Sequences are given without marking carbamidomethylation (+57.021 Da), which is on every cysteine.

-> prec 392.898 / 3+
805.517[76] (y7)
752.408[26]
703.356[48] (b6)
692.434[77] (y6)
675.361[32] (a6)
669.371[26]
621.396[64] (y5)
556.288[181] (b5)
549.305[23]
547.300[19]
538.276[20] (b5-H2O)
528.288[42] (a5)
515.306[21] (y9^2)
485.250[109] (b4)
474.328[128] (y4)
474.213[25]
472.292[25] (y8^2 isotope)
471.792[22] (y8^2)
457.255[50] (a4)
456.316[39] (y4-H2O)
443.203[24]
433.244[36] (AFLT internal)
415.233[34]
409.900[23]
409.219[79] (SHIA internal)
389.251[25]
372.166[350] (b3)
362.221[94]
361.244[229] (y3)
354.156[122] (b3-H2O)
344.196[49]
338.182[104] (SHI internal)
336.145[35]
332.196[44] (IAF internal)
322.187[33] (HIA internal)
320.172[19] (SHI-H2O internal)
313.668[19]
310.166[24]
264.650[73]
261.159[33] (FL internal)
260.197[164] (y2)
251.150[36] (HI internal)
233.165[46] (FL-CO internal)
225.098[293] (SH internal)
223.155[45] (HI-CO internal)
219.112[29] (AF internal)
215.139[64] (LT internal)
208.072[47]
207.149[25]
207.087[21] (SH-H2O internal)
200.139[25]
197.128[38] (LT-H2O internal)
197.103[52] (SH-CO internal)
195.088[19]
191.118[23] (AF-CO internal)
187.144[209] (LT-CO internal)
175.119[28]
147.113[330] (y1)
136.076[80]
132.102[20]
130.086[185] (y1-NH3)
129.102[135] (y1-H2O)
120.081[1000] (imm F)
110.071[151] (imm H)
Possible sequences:
1) FSHIAFLTIK, high
Mods: none
Monoisotopic mass: 1175.6703 Da
Cleavages seen: 9 of 9
Observed mass: 1175.672 Da
Order taken from the database: none

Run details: Organism of origin: Homo sapiens. The data were collected using HCD fragmentation.